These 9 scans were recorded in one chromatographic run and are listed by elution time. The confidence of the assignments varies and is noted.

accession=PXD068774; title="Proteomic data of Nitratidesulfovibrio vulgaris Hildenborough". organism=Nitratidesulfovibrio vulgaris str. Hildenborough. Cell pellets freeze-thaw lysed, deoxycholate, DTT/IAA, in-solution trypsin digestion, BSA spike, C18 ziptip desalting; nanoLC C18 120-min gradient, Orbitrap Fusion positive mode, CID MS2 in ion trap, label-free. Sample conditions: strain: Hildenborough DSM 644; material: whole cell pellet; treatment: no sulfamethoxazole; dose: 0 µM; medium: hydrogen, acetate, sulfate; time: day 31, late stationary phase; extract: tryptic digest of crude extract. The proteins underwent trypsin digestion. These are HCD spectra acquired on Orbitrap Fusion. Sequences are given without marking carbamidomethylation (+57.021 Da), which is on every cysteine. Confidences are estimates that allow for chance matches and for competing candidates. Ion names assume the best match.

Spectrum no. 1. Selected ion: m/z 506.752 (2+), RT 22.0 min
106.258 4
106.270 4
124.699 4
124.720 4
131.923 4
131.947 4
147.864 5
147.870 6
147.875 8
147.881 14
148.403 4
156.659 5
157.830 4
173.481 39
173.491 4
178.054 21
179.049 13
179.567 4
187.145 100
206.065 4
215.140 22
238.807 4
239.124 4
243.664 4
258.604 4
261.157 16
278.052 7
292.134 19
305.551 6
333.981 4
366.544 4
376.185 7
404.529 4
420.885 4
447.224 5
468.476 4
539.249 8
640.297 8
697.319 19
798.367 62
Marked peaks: y3 +GGK = 261.157; y4 +D = 376.185; y5 +Y = 539.249; y6 +T = 640.297; y7 +G = 697.319; y8 +T = 798.367; b2 +TL = 215.140; y9-H2O²⁺ = 447.224; a2 = 187.145
Potential peptides:
1) TLTGTYDGGK: 0.99

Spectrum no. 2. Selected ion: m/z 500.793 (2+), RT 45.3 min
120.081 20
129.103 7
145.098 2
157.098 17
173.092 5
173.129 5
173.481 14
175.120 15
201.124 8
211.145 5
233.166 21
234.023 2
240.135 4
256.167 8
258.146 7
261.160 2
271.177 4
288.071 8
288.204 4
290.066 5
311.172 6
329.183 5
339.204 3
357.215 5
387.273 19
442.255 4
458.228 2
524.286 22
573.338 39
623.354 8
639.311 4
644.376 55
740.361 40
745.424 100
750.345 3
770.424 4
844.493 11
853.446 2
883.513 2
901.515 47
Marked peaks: y1 +R = 175.120; y2 +L = 288.204; y3 +V = 387.273; y5 +AD = 573.338; y6 +A = 644.376; y7 +T = 745.424; y8 +V = 844.493; y9 +G = 901.515; b2 +VG = 157.098; b3 +V = 256.167; b4 +T = 357.215; y2-NH3 = 271.177; y9-H2O²⁺ = 442.255; b4-H2O = 339.204; a2 = 129.103; int TA-CO = 145.098; int TA = 173.092; int VT-CO = 173.129; int VT = 201.124; int GVT-H2O = 240.135; int GVT = 258.146; int GVTA = 329.183
Potential peptides:
1) VGVTAADVLR: 0.99

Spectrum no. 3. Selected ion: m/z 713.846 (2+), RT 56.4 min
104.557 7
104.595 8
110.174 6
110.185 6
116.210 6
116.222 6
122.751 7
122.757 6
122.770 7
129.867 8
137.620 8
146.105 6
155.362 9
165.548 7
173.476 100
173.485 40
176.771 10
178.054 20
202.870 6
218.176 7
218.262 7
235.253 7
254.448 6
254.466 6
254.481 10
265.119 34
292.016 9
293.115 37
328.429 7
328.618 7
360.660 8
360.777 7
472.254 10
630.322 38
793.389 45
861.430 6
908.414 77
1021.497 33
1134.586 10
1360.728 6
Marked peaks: y4 = 472.254; y6 +GT = 630.322; y7 +Y = 793.389; y8 +D = 908.414; y9 +L = 1021.497; y10 +L = 1134.586; b2 +EY = 293.115; a2 = 265.119
Potential peptides:
1) EYLLDYGTPEAR: 0.99

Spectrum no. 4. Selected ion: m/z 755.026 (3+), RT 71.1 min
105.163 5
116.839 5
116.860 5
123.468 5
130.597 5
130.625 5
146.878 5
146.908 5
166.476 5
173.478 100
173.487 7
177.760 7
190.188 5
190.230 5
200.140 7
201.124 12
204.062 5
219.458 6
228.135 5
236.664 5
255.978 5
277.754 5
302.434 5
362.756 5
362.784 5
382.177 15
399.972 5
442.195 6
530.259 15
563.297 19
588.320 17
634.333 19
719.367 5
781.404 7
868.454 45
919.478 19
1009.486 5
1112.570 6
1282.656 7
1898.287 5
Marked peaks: y4 = 563.297; y5 +A = 634.333; y6 +F = 781.404; y8 +NN = 1009.486; a2 = 201.124
Potential peptides:
1) DLPTNEIGVDEANNFAPQYR: 0.60

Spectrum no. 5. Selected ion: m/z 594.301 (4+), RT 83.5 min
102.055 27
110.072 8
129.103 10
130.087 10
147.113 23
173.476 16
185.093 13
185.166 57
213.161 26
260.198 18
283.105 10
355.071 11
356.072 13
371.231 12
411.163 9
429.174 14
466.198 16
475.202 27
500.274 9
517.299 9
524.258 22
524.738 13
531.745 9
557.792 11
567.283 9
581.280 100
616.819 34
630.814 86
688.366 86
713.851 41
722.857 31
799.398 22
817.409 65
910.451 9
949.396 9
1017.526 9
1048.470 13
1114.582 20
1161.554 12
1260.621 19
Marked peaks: y1 +K = 147.113; y2 +I = 260.198; y4 +QE = 517.299; y6 +GN = 688.366; y7 +E = 817.409; y9 +SI = 1017.526; y10 +P = 1114.582; y10²⁺ = 557.792; b2 +VI = 213.161; b8 = 910.451; b9²⁺ +H = 524.258; b10 +N = 1161.554; b10²⁺ = 581.280; b11 +V = 1260.621; b11²⁺ = 630.814; b13²⁺ +PS = 722.857; y1-H2O = 129.103; y1-NH3 = 130.087; y3-H2O = 371.231; y4-NH3 = 500.274; y7-H2O = 799.398; b13-H2O²⁺ = 713.851; a2 = 185.166; int PS = 185.093; int EGNQ = 429.174; immonium E = 102.055; immonium H = 110.072
Potential peptides:
1) VIEACHSIHNVPSIEGNQEIK: 0.99

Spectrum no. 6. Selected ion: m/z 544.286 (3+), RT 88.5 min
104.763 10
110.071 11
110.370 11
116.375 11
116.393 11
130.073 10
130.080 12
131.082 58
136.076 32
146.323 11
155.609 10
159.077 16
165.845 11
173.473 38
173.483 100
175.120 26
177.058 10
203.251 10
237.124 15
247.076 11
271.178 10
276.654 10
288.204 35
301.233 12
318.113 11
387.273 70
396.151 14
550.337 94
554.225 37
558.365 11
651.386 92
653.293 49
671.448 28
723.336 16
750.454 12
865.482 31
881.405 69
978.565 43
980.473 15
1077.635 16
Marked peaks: y1 +R = 175.120; y2 +I = 288.204; y3 +V = 387.273; y4 +Y = 550.337; y5 +T = 651.386; y6 +V = 750.454; y7 +D = 865.482; y8 +I = 978.565; y9 +V = 1077.635; b2 +SA = 159.077; b5 +EEH = 554.225; b6 +V = 653.293; b8 +ID = 881.405; b9 +V = 980.473; y2-NH3 = 271.178; a2 = 131.082; int EEH = 396.151; immonium H = 110.071; immonium Y = 136.076
Potential peptides:
1) SAEEHVIDVTYVIR: 0.99

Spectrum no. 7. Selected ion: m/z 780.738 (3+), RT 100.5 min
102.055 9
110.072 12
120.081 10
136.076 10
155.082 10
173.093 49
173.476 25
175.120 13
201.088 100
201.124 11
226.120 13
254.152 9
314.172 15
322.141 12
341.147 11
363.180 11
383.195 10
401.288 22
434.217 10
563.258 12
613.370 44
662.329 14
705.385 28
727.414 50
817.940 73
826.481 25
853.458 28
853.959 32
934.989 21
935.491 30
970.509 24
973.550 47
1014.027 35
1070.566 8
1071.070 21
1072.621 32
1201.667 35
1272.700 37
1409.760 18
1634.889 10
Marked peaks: y1 +R = 175.120; y3 +II = 401.288; y5 +PD = 613.370; y6 +N = 727.414; y7 +V = 826.481; y8 +F = 973.550; y9 +V = 1072.621; y10 +E = 1201.667; y11 +A = 1272.700; y12 +H = 1409.760; y12²⁺ = 705.385; y14²⁺ +PQ = 817.940; y15²⁺ +A = 853.458; y16²⁺ +Y = 934.989; y17²⁺ +A = 970.509; y18²⁺ +S = 1014.027; y19²⁺ +L = 1070.566; b2 +AE = 201.088; b3 +L = 314.172; b4-H2O = 383.195; a2 = 173.093; int LS = 201.124; int PQ = 226.120; int SAY = 322.141; int PQH = 363.180; int APQH = 434.217; int PQHAE = 563.258; int PQHAEV = 662.329; immonium E = 102.055; immonium H = 110.072; immonium F = 120.081; immonium Y = 136.076; y15²⁺ isotope = 853.959; y16²⁺ isotope = 935.491
Potential peptides:
1) AELSAYAPQHAEVFVNPDIIR: 0.99

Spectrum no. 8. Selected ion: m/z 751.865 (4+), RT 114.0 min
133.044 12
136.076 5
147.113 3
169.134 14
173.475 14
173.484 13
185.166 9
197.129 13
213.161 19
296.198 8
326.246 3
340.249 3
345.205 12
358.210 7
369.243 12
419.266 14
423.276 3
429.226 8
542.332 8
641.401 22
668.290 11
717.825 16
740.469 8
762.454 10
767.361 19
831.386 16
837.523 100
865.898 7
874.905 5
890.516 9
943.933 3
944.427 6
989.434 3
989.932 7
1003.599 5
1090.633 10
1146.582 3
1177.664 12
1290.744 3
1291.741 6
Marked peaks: y1 +K = 147.113; y4 +GGP = 358.210; y6 +IA = 542.332; y7 +V = 641.401; y8 +V = 740.469; y9 +P = 837.523; y9²⁺ = 419.266; b2 +VP = 197.129; b12²⁺ = 668.290; b13²⁺ +V = 717.825; b14²⁺ +V = 767.361; b15²⁺ +Q = 831.386; b16²⁺ +S = 874.905; b16-H2O²⁺ = 865.898; a2 = 169.134; int VI-CO = 185.166; int VI = 213.161; int VPV = 296.198; immonium C(cam) = 133.044; immonium Y = 136.076
Potential peptides:
1) VPYTGDMDTFAHVVQSCCVPVVIAGGPK: 0.90

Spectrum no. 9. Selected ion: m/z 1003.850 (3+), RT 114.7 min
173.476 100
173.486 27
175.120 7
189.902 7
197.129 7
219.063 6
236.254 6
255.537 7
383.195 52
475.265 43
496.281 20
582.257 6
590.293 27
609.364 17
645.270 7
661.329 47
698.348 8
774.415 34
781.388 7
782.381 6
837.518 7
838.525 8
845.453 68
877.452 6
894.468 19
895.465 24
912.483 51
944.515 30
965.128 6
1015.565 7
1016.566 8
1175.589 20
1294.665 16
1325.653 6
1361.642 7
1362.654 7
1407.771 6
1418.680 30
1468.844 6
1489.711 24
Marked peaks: y1 +R = 175.120; y5 = 475.265; y6 +D = 590.293; y7 +A = 661.329; y8 +L = 774.415; y9 +A = 845.453; y10 +V = 944.515; y11 +A = 1015.565; y12 +C = 1175.589; y14 +GE = 1361.642; y15 +G = 1418.680; y16 +A = 1489.711; b7 = 698.348; b9 +TI = 912.483; b13 = 1294.665; b14 +I = 1407.771; b6-NH3 = 582.257; b8-H2O = 781.388; b8-NH3 = 782.381; b9-H2O = 894.468; b9-NH3 = 895.465; int PV = 197.129; int PVAD = 383.195; int PVADI = 496.281; int PVADII = 609.364; y11 isotope = 1016.566; y14 isotope = 1362.654
Potential peptides:
1) LEQGGNVTIPVADIIAGGECAVALADGGSVR: 0.99